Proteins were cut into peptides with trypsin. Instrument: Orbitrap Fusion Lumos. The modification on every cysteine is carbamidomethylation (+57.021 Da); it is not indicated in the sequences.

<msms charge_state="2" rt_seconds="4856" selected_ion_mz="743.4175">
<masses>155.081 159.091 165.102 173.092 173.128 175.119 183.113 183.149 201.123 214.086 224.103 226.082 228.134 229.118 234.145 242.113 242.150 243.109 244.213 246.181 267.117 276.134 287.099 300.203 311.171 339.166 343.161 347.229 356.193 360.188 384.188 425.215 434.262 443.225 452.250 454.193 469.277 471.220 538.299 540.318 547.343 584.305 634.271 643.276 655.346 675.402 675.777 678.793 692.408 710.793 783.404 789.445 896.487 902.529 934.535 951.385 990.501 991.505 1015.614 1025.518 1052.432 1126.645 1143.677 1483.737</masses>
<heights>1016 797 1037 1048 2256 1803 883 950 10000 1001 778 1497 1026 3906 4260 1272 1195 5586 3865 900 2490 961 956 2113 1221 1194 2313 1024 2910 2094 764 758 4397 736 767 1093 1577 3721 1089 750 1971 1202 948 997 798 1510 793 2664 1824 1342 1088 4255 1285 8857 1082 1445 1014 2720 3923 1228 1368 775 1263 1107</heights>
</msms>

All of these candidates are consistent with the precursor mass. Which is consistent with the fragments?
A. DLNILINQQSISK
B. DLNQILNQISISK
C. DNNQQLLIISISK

It's B: DLNQILNQISISK.

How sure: 0.99
Marked peaks:
201.123 a2
228.134 int(LN)
229.118 b2
234.145 y2
242.150 int(QI)
243.109 int(NQ)
343.161 b3
347.229 y3
356.193 int(LNQ)
434.262 y4
443.225 a4
454.193 b4-NH3
469.277 int(LNQI)
471.220 b4
547.343 y5
584.305 b5
675.402 y6
789.445 y7
902.529 y8
1015.614 y9
1126.645 y10-NH3
1143.677 y10